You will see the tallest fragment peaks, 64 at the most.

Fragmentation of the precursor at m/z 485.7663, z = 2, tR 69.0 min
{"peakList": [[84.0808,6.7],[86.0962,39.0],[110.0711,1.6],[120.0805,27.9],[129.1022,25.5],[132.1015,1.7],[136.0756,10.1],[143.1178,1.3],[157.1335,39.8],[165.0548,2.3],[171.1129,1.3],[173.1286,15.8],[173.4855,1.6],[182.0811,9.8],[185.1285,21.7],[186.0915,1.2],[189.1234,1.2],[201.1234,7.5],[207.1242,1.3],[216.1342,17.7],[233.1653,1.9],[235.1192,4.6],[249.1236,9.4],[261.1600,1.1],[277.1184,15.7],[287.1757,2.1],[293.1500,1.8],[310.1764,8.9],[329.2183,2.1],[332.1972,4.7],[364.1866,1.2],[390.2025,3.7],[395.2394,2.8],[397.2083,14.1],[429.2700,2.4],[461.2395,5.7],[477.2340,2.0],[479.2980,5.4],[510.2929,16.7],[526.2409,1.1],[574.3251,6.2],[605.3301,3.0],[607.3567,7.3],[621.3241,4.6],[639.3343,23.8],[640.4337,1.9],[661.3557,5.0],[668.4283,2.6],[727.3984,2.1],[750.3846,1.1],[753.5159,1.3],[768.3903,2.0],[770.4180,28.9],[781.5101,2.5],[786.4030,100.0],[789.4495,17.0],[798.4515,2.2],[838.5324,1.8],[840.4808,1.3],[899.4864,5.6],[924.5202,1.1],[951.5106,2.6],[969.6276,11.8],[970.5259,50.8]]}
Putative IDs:
  ALFEISKY - 0.99
Chemical formula: C47H71N9O13
Monoisotopic mass: 969.5171 Da
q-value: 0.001
From protein: Caveolin-2 (CAV2, P51636)
Residues: 75-82
Organism: Homo sapiens
Peak assignments: K-NH3 immonium = 84.0808 | L/I immonium = 86.0962 | F immonium = 120.0805 | Y immonium = 136.0756 | a(2) = 157.1335 | int(IS-CO) = 173.1286 | y(1) = 182.0811 | b(2) = 185.1285 | int(IS) = 201.1234 | int(SK) = 216.1342 | int(LF-CO) = 233.1653 | int(FE-CO) = 249.1236 | int(LF) = 261.1600 | int(FE) = 277.1184 | y(2)-NH3 = 293.1500 | y(2) = 310.1764 | int(ISK) = 329.2183 | b(3) = 332.1972 | int(LFE) = 390.2025 | y(3) = 397.2083 | b(4) = 461.2395 | int(FEIS) = 477.2340 | y(4) = 510.2929 | b(5) = 574.3251 | y(5)-H2O = 621.3241 | y(5) = 639.3343 | b(6) = 661.3557 | y(6)-H2O = 768.3903 | y(6) = 786.4030 | b(7) = 789.4495 | y(7) = 899.4864 | p = 970.5259

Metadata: The sample comes from Homo sapiens. Experimental condition: run type: fraction series; strain: SK-N-MC expressing HLA-A*02:01; material: cells; health: Ewing sarcoma; treatment: untreated; extract: HLA class I peptides (bb7.2 immunoprecipitation); fraction: 5. No digest: the peptides were measured without adding a protease. MS instrument: Orbitrap Fusion.